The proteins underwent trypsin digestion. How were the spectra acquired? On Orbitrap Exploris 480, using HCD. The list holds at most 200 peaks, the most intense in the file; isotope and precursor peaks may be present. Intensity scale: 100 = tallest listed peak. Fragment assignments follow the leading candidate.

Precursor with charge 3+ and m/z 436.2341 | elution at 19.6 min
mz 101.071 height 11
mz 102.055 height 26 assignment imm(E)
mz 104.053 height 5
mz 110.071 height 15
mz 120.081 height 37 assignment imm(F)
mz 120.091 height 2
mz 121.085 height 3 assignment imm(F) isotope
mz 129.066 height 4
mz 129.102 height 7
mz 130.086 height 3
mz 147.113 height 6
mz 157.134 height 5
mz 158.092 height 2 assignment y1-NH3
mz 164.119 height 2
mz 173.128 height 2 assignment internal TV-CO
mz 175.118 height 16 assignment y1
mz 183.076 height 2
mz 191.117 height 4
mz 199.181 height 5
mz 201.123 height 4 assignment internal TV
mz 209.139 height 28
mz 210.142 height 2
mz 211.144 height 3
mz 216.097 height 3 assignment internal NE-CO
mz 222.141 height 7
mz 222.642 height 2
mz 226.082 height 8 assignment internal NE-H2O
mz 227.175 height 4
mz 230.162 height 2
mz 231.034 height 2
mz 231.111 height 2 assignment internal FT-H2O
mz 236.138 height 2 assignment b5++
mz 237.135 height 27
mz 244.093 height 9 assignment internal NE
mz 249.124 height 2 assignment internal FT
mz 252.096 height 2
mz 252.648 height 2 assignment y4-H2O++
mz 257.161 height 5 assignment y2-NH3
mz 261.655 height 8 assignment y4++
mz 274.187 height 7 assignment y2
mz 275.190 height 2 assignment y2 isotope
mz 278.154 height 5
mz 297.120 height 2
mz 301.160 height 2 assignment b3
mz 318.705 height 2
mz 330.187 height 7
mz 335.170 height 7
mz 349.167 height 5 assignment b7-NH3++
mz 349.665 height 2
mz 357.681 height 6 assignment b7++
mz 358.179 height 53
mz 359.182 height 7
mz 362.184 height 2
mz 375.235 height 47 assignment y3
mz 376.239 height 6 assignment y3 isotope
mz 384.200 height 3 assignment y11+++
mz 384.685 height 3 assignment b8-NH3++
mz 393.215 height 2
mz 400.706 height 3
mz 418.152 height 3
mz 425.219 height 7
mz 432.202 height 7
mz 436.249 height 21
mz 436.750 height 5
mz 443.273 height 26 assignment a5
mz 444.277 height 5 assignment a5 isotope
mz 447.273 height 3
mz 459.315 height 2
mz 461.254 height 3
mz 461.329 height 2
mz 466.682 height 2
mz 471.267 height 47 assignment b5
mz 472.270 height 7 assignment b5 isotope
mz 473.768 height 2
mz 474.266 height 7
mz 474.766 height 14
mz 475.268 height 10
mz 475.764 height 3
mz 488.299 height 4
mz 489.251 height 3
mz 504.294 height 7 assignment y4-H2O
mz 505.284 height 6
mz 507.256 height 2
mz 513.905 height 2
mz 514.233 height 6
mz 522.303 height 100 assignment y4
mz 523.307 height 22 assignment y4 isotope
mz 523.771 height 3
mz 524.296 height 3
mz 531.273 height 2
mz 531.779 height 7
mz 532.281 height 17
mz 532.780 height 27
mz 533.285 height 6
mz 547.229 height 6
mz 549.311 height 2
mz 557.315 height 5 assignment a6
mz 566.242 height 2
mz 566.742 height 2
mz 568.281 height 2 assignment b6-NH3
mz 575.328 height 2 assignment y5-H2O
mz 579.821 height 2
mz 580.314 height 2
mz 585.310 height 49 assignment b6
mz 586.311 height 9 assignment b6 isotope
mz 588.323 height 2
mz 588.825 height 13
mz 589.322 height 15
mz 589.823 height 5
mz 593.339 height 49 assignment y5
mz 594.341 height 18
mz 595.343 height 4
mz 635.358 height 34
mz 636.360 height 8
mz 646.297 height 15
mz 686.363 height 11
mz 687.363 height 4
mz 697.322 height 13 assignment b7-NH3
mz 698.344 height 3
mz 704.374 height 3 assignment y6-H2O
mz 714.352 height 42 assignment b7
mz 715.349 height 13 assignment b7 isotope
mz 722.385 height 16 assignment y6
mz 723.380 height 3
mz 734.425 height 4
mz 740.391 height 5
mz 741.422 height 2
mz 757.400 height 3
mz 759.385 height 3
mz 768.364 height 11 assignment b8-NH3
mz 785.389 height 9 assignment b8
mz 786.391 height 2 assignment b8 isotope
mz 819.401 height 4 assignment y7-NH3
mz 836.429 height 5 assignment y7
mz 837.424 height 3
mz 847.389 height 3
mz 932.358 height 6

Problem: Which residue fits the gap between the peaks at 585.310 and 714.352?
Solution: The gap equals 129.042 and corresponds to glutamate (E), which has a residue mass of 129.043.

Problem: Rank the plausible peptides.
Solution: {"RGSGINEAFTVR": "confident, 99%"}
Likely co-fragmented peptide: HVPIFMK, 2+, precursor 436.24. Ions: y1 147.11, b2 237.14, y2 278.15, y3 425.22, b4 447.27, b5 594.34, y5 635.36, y6 734.43